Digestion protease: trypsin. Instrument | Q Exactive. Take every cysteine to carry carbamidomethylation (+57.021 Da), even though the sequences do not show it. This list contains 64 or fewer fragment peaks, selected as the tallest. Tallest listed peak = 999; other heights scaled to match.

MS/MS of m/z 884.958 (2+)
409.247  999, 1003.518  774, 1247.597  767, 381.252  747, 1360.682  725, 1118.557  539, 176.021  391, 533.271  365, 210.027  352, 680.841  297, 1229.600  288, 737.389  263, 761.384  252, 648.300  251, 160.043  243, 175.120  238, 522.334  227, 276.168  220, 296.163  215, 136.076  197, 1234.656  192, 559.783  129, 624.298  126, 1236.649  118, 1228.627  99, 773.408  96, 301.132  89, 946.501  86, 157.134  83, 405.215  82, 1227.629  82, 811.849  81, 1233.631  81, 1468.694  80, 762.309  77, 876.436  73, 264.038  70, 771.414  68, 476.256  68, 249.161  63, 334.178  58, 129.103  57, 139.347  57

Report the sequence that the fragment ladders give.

At charge 2+, a precursor m/z of 884.958 gives a neutral mass of 1767.901 Da.

y series, C-terminal residue first, counted from water plus a proton (19.018):
y1 175.120: +156.102 = R
y2 276.168: +101.048 = T
y3 405.215: +129.047 = E
y4 533.271: +128.056 = Q
y5 648.300: +115.029 = D
y6 761.384: +113.084 = L/I
y8 946.501: +185.117 = a gap, perhaps G + K
y9 1003.518: +57.017 = G
y10 1118.557: +115.039 = D
y11 1247.597: +129.040 = E
y12 1360.682: +113.085 = L/I
The last y ion falls 408.23 short of MH+, which corresponds to a stretch that the mass alone does not identify

Here is the b series, read from the N-terminus and starting from a proton (1.007):
b(n) 296.163: +295.156 = a stretch that the mass alone does not identify
b(n) 409.247: +113.084 = L/I
b(n) 522.334: +113.087 = L/I
b(n) 1236.649: +714.315 = a stretch that the mass alone does not identify

From these steps alone: [295.156 Da]LLEDG[185.117 Da]LDQETR. L is written for L/I.

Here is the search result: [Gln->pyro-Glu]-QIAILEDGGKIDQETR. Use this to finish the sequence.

Gap 295.156 -> [Gln->pyro-Glu]-QIA (295.153)
Gap 185.117 -> GK (185.116)
Peptide mass: 1767.900 Da (calculated).

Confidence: 0.99
What each peak is: 175.12 (y1); 276.17 (y2); 296.16 (b3); 381.25 (a4); 405.22 (y3); 409.25 (b4); 522.33 (b5); 533.27 (y4); 559.78 (y10^2); 624.30 (y11^2); 648.30 (y5); 680.84 (y12^2); 737.39 (y13^2); 761.38 (y6); 876.44 (parent-NH3^2); 946.50 (y8); 1003.52 (y9); 1118.56 (y10); 1229.60 (y11-H2O); 1236.65 (b12); 1247.60 (y11); 1360.68 (y12)